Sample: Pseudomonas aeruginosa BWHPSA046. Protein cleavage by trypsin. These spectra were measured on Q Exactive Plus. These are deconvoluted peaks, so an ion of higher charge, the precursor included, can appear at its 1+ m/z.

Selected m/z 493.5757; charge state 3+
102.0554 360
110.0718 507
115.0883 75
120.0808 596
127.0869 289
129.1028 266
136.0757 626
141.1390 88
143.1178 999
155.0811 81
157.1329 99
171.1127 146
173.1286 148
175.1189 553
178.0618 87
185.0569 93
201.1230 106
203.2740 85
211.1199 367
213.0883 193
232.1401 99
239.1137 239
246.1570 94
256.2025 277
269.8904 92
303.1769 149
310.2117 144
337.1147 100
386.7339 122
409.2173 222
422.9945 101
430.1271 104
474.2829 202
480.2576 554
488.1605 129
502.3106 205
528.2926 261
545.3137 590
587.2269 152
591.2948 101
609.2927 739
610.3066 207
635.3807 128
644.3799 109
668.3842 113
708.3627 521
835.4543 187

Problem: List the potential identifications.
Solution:
* DDEQVALVEAYAR 0.99

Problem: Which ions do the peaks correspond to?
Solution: y(1) = 175.1189, y(2) = 246.1570, y(3) = 409.2173, y(4) = 480.2576, y(5) = 609.2927, y(6) = 708.3627, b(4) = 488.1605, b(5) = 587.2269, y(5)-H2O = 591.2948, imm(E) = 102.0554, imm(Y) = 136.0757

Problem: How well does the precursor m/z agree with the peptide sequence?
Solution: Computed m/z 493.5756, giving +0.3 ppm error.